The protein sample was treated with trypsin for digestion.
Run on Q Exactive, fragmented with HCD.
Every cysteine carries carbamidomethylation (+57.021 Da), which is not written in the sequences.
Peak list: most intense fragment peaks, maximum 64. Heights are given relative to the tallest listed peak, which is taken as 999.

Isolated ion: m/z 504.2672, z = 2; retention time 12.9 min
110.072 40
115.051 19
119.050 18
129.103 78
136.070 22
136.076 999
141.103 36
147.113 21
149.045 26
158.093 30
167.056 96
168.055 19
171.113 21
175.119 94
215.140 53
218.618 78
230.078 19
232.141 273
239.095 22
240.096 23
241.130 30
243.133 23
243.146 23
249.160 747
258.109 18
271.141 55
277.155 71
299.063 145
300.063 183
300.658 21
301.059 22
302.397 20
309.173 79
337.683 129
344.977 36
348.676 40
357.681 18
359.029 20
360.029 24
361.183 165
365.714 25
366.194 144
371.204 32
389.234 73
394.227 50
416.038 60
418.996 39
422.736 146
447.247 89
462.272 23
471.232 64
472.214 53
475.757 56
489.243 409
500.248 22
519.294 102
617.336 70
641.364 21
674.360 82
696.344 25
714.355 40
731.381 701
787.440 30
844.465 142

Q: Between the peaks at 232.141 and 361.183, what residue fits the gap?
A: It works out to 129.042, which fits glutamate (E) (residue mass 129.043).

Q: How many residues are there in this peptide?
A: Residue count: 7.

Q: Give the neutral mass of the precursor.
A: It comes to 1006.520 Da, via (m/z − 1.00728) × 2.

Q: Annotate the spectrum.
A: 175.119 -> y1, 232.141 -> y2, 361.183 -> y3, 489.243 -> y4, 731.381 -> y5, 366.194 -> y5++, 844.465 -> y6, 422.736 -> y6++, 277.155 -> b2, 519.294 -> b3, 158.093 -> y1-NH3, 471.232 -> y4-H2O, 472.214 -> y4-NH3, 714.355 -> y5-NH3, 357.681 -> y5-NH3++, 249.160 -> a2, 240.096 -> int(QE-H2O), 258.109 -> int(QE), 371.204 -> int(K[GG]Q), 500.248 -> int(K[GG]QE), 136.076 -> Y immonium

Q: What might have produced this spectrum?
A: YLK[GG]QEGR - confident

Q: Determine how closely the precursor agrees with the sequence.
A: Error +0.3 ppm vs. calculated m/z 504.2671.

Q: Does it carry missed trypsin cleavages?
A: No missed sites.

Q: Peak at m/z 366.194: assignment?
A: m/z 366.194 corresponds to y5++, i.e. the last 5 residues (KQEGR), charge 2+.